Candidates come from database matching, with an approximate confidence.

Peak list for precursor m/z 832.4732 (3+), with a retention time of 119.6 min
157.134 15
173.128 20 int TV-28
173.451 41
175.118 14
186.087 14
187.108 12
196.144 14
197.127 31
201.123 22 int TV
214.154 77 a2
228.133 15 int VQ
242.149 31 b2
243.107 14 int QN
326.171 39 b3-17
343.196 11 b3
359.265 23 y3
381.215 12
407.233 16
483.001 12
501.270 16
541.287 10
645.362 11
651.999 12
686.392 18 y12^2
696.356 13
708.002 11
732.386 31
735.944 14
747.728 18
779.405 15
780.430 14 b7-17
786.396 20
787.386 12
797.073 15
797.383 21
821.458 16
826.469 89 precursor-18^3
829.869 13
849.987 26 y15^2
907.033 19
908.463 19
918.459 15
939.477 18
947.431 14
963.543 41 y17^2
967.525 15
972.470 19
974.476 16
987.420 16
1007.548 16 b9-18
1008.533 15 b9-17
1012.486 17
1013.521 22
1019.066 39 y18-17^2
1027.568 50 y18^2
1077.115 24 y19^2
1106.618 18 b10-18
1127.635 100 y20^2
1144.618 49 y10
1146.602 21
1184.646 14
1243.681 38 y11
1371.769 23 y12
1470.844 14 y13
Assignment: QITVQNLEVVKVDTDNNLILVK
ID confidence: high
Close rivals: nothing close
Mods: none
Bond coverage: 10 of 21
From protein: Large ribosomal subunit protein uL3 (rplC, A0A3E2V8H1)
Location: 169-190
Organism: Enterocloster citroniae

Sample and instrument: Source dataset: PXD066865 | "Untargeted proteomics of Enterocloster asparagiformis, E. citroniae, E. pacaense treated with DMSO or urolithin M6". Experimental condition: material: cell lysate; treatment: vehicle (DMSO); time: 4 h. Cleavage enzyme: trypsin. The mass spectrometer was Orbitrap Fusion.